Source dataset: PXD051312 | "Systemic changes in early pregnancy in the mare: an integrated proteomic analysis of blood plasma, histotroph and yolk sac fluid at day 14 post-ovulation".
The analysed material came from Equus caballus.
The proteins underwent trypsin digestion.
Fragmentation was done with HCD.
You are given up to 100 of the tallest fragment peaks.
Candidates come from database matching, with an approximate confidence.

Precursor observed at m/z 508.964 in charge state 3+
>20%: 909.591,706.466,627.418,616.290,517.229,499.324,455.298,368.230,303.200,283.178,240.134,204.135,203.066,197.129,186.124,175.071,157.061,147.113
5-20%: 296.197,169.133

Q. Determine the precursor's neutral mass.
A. The neutral mass is 1523.870 Da, from (m/z − 1.00728) × 3.

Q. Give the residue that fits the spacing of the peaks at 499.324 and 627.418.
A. For a gap of 128.094, the match is lysine (K), with residue mass 128.095.

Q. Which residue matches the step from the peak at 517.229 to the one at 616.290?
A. Delta = 99.061; match: valine (V) (residue mass 99.068).

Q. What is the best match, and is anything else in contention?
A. SDEKGVPGKKPVVGK (99%)

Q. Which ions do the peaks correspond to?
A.
mz,ion
147.113,y1+
169.133,int VP-CO
175.071,a2+
186.124,y2-H2O+
197.129,int VP
203.066,b2+
204.135,y2+
283.178,int PGK
296.197,int PVV
303.200,y3+
455.298,y9++
499.324,y5+
517.229,b5+
616.290,b6+
627.418,y6+
909.591,y9+

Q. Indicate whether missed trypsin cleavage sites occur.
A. 2 (after K4 and K9).

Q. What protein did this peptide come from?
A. Large ribosomal subunit protein uL4 (RPL4, F6VX41), residues 362 to 376 (other genes whose proteins hold it: 1).

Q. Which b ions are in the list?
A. b2, b5 and b6.

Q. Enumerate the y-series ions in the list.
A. y1, y2, y3, y5, y6 and y9.